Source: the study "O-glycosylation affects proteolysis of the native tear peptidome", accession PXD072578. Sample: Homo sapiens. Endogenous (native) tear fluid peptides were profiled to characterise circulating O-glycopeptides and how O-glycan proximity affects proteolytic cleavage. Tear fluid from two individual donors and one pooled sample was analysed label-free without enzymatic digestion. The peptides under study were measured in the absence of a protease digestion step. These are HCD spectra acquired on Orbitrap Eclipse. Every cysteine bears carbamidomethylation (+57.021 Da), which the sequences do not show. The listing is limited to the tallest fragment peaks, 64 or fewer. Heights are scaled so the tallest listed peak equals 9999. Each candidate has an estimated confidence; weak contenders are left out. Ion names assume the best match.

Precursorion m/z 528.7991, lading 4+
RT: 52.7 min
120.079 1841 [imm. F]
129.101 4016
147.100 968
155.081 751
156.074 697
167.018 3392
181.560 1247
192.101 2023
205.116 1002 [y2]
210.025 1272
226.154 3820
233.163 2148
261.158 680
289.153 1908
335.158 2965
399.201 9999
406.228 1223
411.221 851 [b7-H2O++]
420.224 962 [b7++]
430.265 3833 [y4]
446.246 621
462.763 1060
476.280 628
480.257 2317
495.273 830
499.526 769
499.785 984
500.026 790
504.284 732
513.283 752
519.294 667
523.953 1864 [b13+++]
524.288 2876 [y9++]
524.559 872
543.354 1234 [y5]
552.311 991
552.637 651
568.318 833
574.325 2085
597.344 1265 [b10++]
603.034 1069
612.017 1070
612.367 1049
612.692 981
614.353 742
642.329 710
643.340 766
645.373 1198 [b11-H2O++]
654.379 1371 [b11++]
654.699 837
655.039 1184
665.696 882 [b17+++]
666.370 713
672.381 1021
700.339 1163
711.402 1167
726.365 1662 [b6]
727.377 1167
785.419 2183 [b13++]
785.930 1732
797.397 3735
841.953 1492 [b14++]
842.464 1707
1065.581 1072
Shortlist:
1. [Gln->pyro-Glu]-QDNTRKIIIKNFDIPKSV	near certain, 99%
Elemental formula: C95H158N26O28; Precursor mass error: -3.1 ppm; Cleavages seen: 9 of 17; Taxon: Homo sapiens; Observed mass: 2111.167 Da